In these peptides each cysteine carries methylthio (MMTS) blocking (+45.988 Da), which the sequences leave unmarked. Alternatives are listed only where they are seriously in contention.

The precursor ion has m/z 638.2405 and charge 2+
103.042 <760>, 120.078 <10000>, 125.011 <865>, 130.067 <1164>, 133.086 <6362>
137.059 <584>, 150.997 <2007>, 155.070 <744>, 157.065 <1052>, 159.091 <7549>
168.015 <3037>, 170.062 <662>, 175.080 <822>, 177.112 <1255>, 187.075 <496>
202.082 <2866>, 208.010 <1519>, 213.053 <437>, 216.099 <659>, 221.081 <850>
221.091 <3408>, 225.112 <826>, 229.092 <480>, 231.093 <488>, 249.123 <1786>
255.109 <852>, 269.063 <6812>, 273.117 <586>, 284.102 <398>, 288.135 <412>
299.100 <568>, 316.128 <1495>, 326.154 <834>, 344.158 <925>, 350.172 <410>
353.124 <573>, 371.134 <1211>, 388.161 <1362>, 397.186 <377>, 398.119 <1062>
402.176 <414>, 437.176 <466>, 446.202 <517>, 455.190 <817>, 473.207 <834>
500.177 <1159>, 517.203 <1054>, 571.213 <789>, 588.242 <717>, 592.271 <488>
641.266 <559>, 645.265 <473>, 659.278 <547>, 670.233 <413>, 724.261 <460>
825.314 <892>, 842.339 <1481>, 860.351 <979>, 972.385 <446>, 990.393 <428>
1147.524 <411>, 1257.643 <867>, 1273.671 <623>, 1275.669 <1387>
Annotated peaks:
  168.02 y1 +C
  269.06 y2 +T
  202.08 b2 +SN
  388.16 b3 +W
  517.20 b4 +E
  588.24 b5 +A
  645.27 b6 +G
  860.35 b8 +NT
  398.12 y3-H2O
  670.23 y6-H2O
  371.13 b3-NH3
  500.18 b4-NH3
  571.21 b5-NH3
  842.34 b8-H2O
  990.39 b9-NH3
  216.10 int. NT
  249.12 int. TF
  288.14 int. WE-CO
  316.13 int. WE
  344.16 int. AGNT
  350.17 int. TFT
  159.09 immonium W
Rank 1: SNWEAGNTFTC
Confidence: almost certain, 99%
Next best: none found
Modifications: only the fixed ones; Molecular formula: C53H74N14O19S2; Precursor error: -2.5 ppm; Backbone bonds with an ion: 8 of 10; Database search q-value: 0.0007; Termini: one end was not made by the enzyme; Order not fixed by the main ion series: S1-N2, N7-T8

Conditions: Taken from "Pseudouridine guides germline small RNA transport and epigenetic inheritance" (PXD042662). Biological source: Arabidopsis thaliana. The sample: extract: anti-GFP immunoprecipitation. Proteins were proteolysed with trypsin. Which instrument? Orbitrap Exploris 480.